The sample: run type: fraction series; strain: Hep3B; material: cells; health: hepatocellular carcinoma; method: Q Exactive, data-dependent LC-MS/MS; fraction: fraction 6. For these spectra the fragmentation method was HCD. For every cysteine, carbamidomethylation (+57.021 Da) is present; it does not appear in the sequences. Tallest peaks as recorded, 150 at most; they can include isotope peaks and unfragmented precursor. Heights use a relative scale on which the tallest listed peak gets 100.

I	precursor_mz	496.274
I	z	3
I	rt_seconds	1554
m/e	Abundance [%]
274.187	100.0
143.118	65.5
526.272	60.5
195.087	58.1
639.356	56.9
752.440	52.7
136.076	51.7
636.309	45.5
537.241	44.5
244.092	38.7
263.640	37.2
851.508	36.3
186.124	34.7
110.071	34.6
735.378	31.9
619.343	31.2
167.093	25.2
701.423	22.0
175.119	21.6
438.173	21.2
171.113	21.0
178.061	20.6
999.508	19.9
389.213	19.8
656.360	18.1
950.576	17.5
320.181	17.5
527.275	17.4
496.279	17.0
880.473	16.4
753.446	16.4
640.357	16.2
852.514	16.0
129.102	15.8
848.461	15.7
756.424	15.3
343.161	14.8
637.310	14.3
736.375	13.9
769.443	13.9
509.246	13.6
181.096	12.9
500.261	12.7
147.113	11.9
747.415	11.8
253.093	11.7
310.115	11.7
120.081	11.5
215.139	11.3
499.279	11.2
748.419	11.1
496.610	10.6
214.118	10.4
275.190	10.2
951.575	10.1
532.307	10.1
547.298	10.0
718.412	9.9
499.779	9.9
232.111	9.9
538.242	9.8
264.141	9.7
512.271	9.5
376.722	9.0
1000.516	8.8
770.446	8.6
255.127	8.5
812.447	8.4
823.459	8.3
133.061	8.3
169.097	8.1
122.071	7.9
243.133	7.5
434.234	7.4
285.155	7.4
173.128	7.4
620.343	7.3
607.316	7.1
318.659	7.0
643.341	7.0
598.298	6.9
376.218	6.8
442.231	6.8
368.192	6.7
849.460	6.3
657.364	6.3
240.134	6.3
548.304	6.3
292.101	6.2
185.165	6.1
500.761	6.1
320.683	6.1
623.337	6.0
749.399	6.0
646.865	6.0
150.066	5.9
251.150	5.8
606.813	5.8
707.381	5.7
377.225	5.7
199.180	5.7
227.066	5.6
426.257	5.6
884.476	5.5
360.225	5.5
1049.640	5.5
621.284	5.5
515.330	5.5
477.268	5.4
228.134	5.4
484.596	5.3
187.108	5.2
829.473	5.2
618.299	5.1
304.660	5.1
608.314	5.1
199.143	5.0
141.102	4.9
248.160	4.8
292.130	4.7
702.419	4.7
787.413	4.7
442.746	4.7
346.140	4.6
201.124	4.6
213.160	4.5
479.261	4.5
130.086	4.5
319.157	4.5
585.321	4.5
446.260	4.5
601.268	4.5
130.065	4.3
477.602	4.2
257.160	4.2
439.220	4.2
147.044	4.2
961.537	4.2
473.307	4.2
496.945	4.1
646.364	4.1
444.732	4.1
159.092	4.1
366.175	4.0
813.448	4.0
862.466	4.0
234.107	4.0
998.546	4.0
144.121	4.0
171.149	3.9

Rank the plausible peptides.
1) GHDQVVVLLHDVR | 99%

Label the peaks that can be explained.
110.071 → immonium H
167.093 → a2
171.149 → int(VV-CO)
175.119 → y1
185.165 → int(VL-CO)
195.087 → b2
199.143 → int(VV)
213.160 → int(VL)
228.134 → int(QV)
244.092 → int(DQ)
251.150 → int(LH)
253.093 → int(HD)
255.127 → y4-NH3++
257.160 → y2-NH3
263.640 → y4++
264.141 → y4++ iso1
274.187 → y2
275.190 → y2 iso1
292.101 → b3-H2O
310.115 → b3
318.659 → b6++
319.157 → b6++ iso1
320.181 → y5++
320.683 → y5++ iso1
343.161 → int(DQV)
366.175 → int(LHD)
368.192 → b7++
376.722 → y6++
377.225 → y6++ iso1
389.213 → y3
426.257 → y7++
438.173 → b4
442.231 → int(DQVV)
477.268 → y12+++
477.602 → y12+++ iso1
479.261 → int(LLHD)
509.246 → y4-NH3
526.272 → y4
527.275 → y4 iso1
537.241 → b5
538.242 → b5 iso1
607.316 → b11++
608.314 → a6
618.299 → b6-H2O
636.309 → b6
637.310 → b6 iso1
639.356 → y5
640.357 → y5 iso1
646.865 → y11++
707.381 → a7
735.378 → b7
736.375 → b7 iso1
752.440 → y6
753.446 → y6 iso1
848.461 → b8
849.460 → b8 iso1
851.508 → y7
852.514 → y7 iso1
950.576 → y8
951.575 → y8 iso1
961.537 → b9
1049.640 → y9